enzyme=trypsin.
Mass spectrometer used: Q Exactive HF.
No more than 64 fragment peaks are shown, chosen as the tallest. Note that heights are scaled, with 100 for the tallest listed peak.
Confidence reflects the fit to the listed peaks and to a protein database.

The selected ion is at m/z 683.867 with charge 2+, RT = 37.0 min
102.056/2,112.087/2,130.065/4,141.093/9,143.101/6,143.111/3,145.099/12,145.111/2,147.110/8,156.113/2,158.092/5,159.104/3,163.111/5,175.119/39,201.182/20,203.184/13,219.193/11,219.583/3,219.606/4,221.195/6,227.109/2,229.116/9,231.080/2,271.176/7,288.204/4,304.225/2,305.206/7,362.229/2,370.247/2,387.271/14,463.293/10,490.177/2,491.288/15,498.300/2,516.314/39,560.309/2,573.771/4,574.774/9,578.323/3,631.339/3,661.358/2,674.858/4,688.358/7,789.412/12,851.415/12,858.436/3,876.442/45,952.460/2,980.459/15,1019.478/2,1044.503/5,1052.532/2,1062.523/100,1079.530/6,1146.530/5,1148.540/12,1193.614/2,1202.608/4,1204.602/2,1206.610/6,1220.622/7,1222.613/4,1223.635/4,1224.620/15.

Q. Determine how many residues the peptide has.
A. Length: 9 residues.

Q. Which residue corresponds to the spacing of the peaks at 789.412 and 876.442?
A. The distance between the peaks is 87.030, which fits the residue mass of serine (S), 87.032.

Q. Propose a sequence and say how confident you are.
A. (itraq8)-WSTGDEVLR
Conf.: confident, 99%

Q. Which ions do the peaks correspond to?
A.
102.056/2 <imm E>,112.087/2 <imm R-NH3>,130.065/4 <n/a>,141.093/9 <n/a>,143.101/6 <n/a>,143.111/3 <n/a>,145.099/12 <n/a>,145.111/2 <n/a>,147.110/8 <n/a>,156.113/2 <n/a>,158.092/5 <y1-NH3>,159.104/3 <n/a>,163.111/5 <n/a>,175.119/39 <y1>,201.182/20 <n/a>,203.184/13 <n/a>,219.193/11 <n/a>,219.583/3 <n/a>,219.606/4 <n/a>,221.195/6 <n/a>,227.109/2 <n/a>,229.116/9 <EV internal>,231.080/2 <n/a>,271.176/7 <y2-NH3>,288.204/4 <y2>,304.225/2 <n/a>,305.206/7 <n/a>,362.229/2 <n/a>,370.247/2 <y3-NH3>,387.271/14 <y3>,463.293/10 <a1>,490.177/2 <n/a>,491.288/15 <b1>,498.300/2 <y4-H2O>,516.314/39 <y4>,560.309/2 <b2-H2O>,573.771/4 <n/a>,574.774/9 <n/a>,578.323/3 <b2>,631.339/3 <y5>,661.358/2 <b3-H2O>,674.858/4 <parent-H2O(2+)>,688.358/7 <y6>,789.412/12 <y7>,851.415/12 <b5>,858.436/3 <y8-H2O>,876.442/45 <y8>,952.460/2 <n/a>,980.459/15 <b6>,1019.478/2 <n/a>,1044.503/5 <n/a>,1052.532/2 <n/a>,1062.523/100 <n/a>,1079.530/6 <b7>,1146.530/5 <n/a>,1148.540/12 <n/a>,1193.614/2 <n/a>,1202.608/4 <n/a>,1204.602/2 <n/a>,1206.610/6 <n/a>,1220.622/7 <n/a>,1222.613/4 <n/a>,1223.635/4 <n/a>,1224.620/15 <n/a>.

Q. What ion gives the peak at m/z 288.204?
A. m/z 288.204, ion y2, the last 2 residues (LR), charge 1+.

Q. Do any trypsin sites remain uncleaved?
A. No.

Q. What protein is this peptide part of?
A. C-type lectin domain-containing protein (C7M84_018752, A0A423SGI0), residues 797 to 805.